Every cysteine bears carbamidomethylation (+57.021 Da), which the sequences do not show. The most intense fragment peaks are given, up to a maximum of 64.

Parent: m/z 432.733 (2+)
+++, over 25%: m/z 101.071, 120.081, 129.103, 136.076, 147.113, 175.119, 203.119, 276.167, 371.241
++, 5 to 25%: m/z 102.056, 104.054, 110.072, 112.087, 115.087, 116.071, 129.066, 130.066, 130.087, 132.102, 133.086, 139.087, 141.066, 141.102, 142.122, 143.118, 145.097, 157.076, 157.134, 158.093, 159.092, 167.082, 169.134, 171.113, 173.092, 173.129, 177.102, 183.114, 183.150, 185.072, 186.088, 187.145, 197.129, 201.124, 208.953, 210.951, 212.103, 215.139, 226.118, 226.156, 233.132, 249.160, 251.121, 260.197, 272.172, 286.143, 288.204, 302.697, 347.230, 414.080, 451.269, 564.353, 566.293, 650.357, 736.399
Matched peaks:
m/z 175.119: y1 +R
m/z 288.204: y2 +L
m/z 451.269: y3 +Y
m/z 564.353: y4 +I
m/z 736.399: y6 +GD
m/z 129.066: b2 +GA
m/z 186.088: b3 +G
m/z 101.071: a2
m/z 158.093: a3
m/z 286.143: int. GDI
m/z 112.087: imm(R-NH3)
m/z 136.076: imm(Y)
Leading candidate: GAGDIYLR - 99%
Modifications: none | Chemical formula: C38H61N11O12 | Calculated mass: 863.4501 Da | Cleavages seen: 6 of 7 | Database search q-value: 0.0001 | Source protein: 3'(2'),5'-bisphosphate nucleotidase (NCU04069, Q7RZE9) | Residues: 349-356 | Precursor neutral mass: 863.451 Da | Residues whose order the peaks leave open: G1-A2

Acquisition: Derived from Neurospora crassa. Proteolytic enzyme: trypsin. Spectra from Q Exactive.